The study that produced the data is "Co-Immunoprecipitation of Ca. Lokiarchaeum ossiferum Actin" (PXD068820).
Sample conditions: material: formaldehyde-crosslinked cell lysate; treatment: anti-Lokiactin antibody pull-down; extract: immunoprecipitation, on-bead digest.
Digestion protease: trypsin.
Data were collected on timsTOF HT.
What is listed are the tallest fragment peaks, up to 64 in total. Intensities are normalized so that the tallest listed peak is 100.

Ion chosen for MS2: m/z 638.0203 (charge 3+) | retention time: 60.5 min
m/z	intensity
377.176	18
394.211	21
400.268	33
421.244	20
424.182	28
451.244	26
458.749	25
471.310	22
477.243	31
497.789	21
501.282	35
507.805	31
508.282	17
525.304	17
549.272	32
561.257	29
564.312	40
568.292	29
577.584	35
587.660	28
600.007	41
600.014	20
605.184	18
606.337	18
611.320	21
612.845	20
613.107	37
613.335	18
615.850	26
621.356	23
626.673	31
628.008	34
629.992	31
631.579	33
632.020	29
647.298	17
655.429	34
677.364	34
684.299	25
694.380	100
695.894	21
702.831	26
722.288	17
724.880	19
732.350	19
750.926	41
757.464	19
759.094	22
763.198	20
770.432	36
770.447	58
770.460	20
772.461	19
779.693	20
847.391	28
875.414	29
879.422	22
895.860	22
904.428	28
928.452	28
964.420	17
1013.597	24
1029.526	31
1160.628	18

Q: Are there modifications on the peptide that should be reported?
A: None to report.

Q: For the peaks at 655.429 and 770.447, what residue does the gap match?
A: Gap: 115.018 | Match: aspartate (D) | Residue mass: 115.027

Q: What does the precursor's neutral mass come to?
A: 1911.039 Da, where the mass equals 3 times (m/z − 1.00728).

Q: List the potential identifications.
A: NPSIIFIDEIDAIAPKR (confidence 0.99)

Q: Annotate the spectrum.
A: {"b4-H2O": 394.211, "y3": 400.268, "y4": 471.310, "y9-H2O^2": 497.789, "b5-NH3": 508.282, "b5": 525.304, "y10^2": 564.312, "y16^3": 600.007, "prec-H2O^3": 632.020, "y6": 655.429, "y12^2": 694.380, "y13^2": 750.926, "y7": 770.447, "b9": 1029.526}